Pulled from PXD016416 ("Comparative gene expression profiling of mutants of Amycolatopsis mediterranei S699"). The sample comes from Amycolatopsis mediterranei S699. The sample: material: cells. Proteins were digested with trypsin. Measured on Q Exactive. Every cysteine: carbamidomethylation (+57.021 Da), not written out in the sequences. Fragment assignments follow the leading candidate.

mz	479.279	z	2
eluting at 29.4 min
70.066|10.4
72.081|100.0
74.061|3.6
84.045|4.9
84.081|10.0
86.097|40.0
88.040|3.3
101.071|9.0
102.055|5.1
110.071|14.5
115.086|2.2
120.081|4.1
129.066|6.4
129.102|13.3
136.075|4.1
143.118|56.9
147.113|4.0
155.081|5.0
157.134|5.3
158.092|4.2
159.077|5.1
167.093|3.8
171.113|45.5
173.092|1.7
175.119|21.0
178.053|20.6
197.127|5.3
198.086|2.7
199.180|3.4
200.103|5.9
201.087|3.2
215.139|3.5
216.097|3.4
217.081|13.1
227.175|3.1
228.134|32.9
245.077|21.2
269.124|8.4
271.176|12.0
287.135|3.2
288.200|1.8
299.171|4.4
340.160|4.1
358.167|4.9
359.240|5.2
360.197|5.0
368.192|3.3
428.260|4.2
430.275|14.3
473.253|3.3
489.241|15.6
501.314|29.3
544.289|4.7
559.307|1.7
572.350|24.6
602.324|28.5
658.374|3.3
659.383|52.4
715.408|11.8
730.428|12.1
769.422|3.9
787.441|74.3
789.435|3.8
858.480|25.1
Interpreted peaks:
Imm-V: 72.081
Imm-L/I: 86.097
internal AG-CO: 101.071
internal AG: 129.066
a2: 143.118
y1-NH3: 158.092
internal AS: 159.077
b2: 171.113
y1: 175.119
internal GAS-H2O: 198.086
internal AGA: 200.103
internal GAS: 216.097
b3: 228.134
y2-NH3: 271.176
internal AGAS: 287.135
y2: 288.200
b4: 299.171
y3: 359.240
b5-H2O: 368.192
y4: 430.275
y5: 501.314
y6: 572.350
y7: 659.383
y9: 787.441
y10: 858.480
Candidate: VAGASAAAALR [very high]
PTMs: none; Theoretical neutral mass: 956.5403 Da; Share of listed intensity explained: 67%; Backbone bonds with an ion: 10 of 10; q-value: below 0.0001; Protein match: 8-amino-7-oxononanoate synthase (RAM_10445, A0A9R0NTX7); Location: 58-68; Species: Amycolatopsis mediterranei; Residues the ladder does not order: none
Probably mixed in: DEILEANR, charge 2, m/z 480.24; its peaks: b2 245.077, y3 360.197, y4 489.241, y5 602.324, y6 715.408